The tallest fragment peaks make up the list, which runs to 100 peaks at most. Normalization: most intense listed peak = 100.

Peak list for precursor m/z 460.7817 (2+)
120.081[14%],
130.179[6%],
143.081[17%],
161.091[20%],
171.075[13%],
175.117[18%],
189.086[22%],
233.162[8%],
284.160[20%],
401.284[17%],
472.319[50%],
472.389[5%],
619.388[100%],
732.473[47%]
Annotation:
120.081	imm(F)
161.091	a2+
171.075	b2-H2O+
175.117	y1+
189.086	b2+
284.160	b3-H2O+
401.284	y3+
472.319	y4+
619.388	y5+
732.473	y6+
Peptide call: STLFALLR
Posterior probability: 99%
Next best: none close
Modified residues: none
Elemental formula: C43H73N11O11
Precursor mass error: -0.3 ppm
Intensity explained: 90%
Cleavages seen: 5 of 7
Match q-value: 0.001
Neutral mass: 919.549 Da
Residues whose order the peaks leave open: S1-T2

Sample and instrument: Protease for the digest: trypsin. Note that the data were acquired on Orbitrap Exploris 480 with HCD fragmentation.